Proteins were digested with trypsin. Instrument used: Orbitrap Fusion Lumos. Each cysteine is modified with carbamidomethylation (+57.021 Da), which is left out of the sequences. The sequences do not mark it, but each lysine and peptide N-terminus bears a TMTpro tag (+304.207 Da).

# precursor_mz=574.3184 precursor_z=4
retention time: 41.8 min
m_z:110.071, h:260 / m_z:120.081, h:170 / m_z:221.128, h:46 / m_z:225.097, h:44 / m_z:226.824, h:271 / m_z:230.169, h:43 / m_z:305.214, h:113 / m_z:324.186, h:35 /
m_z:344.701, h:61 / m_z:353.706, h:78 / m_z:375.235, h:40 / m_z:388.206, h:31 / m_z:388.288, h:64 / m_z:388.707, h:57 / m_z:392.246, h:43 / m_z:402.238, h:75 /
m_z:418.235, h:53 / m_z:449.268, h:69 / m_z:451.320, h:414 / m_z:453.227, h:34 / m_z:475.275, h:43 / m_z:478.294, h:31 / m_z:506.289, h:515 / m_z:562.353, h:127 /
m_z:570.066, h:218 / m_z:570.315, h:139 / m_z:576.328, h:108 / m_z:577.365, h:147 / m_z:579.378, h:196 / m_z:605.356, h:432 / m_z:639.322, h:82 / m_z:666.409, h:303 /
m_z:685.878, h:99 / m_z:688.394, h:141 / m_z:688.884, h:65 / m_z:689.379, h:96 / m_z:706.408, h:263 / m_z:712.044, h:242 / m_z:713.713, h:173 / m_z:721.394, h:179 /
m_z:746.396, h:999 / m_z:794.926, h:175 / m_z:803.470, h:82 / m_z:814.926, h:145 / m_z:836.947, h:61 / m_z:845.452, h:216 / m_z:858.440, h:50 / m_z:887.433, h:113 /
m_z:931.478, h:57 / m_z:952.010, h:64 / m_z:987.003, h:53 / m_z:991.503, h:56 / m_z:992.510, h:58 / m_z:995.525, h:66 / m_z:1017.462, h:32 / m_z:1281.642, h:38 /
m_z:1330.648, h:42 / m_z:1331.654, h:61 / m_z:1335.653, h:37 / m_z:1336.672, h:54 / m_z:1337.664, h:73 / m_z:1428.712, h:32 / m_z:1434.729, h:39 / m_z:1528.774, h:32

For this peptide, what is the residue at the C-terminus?
Lysine, written K.

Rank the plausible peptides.
SGGVTFAARPQDHSQK 99%

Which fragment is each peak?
{"110.07": "H immonium", "120.08": "F immonium", "225.10": "HS internal", "305.21": "tag ion", "392.25": "b1", "402.24": "y4(2+)", "449.27": "b2", "451.32": "y1", "478.29": "a3", "506.29": "b3", "562.35": "y2-NH3", "570.07": "precursor-NH3(4+)", "570.32": "precursor-NH3(4+) isotope", "576.33": "b9(2+)", "577.37": "a4", "579.38": "y2", "605.36": "b4", "666.41": "y3", "685.88": "y9(2+)", "688.39": "b5-H2O", "688.88": "b11(2+)", "706.41": "b5", "721.39": "y10(2+)", "746.40": "b12(2+)", "794.93": "y11(2+)", "803.47": "y4", "814.93": "b13(2+)", "845.45": "y12(2+)", "858.44": "b14(2+)", "952.01": "y15(2+)"}

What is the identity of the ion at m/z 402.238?
The identity of the m/z 402.238 peak is y4(2+): the last 4 residues (HSQK), charge 2+.

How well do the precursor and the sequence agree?
Error +0.9 ppm vs. calculated m/z 574.3179.

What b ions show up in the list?
b1, b2, b3, b4, b5, b9, b11, b12, b13 and b14.

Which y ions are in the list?
y1, y2, y3, y4, y9, y10, y11, y12 and y15.